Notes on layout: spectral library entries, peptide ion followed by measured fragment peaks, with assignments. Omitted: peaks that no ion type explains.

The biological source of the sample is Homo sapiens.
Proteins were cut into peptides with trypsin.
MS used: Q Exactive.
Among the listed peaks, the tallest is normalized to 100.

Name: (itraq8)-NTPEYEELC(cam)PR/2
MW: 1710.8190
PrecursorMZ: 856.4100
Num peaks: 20
112.088 6 imm R-NH3
133.043 6 imm C(cam)
136.076 12 imm Y
175.119 26 y1
255.146 25 y2-NH3
272.172 24 y2
391.260 11 a1
419.253 100 b1
422.155 10 internal EYE
432.202 13 y3
492.302 19 a2
502.293 18 b2-H2O
520.300 26 b2
545.285 32 y4
674.328 22 y5
746.397 13 b4
803.376 6 y6
966.431 25 y7
1192.532 59 y9
1293.583 23 y10
ID confidence: high, 99%